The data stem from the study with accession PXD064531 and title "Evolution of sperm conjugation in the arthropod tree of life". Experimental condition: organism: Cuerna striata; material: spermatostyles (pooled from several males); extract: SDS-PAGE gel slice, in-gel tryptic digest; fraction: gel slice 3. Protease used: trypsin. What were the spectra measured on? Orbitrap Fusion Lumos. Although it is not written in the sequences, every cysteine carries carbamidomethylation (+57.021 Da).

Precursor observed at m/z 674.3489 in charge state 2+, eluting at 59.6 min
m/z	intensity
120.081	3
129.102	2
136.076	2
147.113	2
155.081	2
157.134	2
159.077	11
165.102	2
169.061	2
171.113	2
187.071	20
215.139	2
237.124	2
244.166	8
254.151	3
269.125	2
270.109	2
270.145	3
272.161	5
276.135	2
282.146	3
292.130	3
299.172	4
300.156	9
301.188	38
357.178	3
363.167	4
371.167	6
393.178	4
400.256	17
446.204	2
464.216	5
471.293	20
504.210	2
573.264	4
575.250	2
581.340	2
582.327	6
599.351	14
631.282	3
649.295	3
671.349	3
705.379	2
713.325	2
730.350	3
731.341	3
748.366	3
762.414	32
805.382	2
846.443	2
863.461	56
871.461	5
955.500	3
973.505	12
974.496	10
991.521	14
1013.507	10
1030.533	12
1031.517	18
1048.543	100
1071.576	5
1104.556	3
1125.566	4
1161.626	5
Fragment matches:
- 1048.543: y_10
- 863.461: y_8
- 301.188: y_3
- 762.414: y_7
- 471.293: y_5
- 187.071: b_2
- 1031.517: y_10-NH3
- 400.256: y_4
- 991.521: y_9
- 599.351: y_6
- 1030.533: y_10-H2O
- 973.505: y_9-H2O
- 159.077: a_2
- 974.496: y_9-NH3
- 300.156: b_3
- 244.166: y_2
- 582.327: y_6-NH3
- 464.216: int(TYQA)
- 272.161: a_3
- 1161.626: y_11
- 299.172: int(IGQ)
- 393.178: int(QTY)
- 363.167: int(YQA)
- 731.341: b_7-H2O
- 357.178: b_4
- 282.146: b_3-H2O
- 254.151: int(VGP)
- 292.130: int(YQ)
- 171.113: int(IG)
- 155.081: int(GP)
- 129.102: y_1-H2O
- 147.113: y_1
- 846.443: y_8-NH3
- 169.061: b_2-H2O
- 136.076: imm Y
Possible peptides: {"DAIGQTYQAVGPK": "99%"}
PTMs: none; Precursor error: +0.2 ppm; Bond coverage: 11 of 12; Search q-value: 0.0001; Source protein: NAD-dependent epimerase/dehydratase domain-containing protein (g.19243, A0A1B6ETV5); Position in protein: 29-41; Measured neutral mass: 1346.683 Da; Order not shown by the fragments: D1-A2